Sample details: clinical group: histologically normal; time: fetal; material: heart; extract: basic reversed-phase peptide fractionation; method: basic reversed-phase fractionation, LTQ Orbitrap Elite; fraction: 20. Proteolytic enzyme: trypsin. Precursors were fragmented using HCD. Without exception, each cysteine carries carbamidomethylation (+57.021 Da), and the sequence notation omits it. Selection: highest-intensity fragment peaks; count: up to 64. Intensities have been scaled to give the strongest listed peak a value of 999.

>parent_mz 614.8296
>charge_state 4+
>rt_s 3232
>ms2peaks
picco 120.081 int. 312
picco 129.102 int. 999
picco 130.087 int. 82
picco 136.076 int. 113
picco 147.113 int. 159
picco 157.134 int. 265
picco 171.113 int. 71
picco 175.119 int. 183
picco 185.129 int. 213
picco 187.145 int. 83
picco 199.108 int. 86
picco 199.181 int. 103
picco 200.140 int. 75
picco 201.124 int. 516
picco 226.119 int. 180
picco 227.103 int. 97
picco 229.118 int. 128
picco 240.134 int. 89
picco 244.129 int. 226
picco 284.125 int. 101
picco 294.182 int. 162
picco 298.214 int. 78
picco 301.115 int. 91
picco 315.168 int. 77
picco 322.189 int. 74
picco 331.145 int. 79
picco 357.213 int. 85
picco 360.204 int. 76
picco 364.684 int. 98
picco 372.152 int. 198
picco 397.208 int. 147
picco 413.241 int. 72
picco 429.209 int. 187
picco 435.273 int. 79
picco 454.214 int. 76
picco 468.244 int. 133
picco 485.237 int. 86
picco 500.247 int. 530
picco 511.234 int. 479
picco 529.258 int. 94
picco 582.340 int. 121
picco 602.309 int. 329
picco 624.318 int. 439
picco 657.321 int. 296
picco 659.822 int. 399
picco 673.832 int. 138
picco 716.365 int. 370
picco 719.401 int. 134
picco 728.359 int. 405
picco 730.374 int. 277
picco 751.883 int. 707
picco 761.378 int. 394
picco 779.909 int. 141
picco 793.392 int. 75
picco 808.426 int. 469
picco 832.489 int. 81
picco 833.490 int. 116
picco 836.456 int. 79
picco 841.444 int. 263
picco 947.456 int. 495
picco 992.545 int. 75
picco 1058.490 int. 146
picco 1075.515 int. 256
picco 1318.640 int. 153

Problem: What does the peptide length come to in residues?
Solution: Residue count: 21.

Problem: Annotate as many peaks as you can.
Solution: 120.081 -> imm(F); 129.102 -> y1-H2O+; 130.087 -> y1-NH3+; 147.113 -> y1+; 157.134 -> internal-AL-CO; 171.113 -> internal-LG; 185.129 -> internal-AL; 201.124 -> a2+; 229.118 -> b2+; 244.129 -> internal-KN[Deamidated]; 294.182 -> y2+; 298.214 -> internal-ALL; 301.115 -> internal-N[Deamidated]GQ; 331.145 -> internal-LGC; 357.213 -> b3+; 364.684 -> b7++; 372.152 -> internal-N[Deamidated]GQA; 413.241 -> internal-LALD; 429.209 -> internal-KN[Deamidated]GQ; 454.214 -> y3+; 511.234 -> y4+; 529.258 -> b5+; 602.309 -> y9++; 624.318 -> y5+; 657.321 -> b6+; 659.822 -> y10++; 716.365 -> y11++; 728.359 -> b7+; 751.883 -> y12++; 761.378 -> y6+; 808.426 -> y13++; 841.444 -> b8+; 947.456 -> y7+; 1058.490 -> y8-NH3+; 1075.515 -> y8+; 1318.640 -> y10+

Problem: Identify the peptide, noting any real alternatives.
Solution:
* DIKN[Deamidated]GQALLALDKQWHLGCFK - 0.95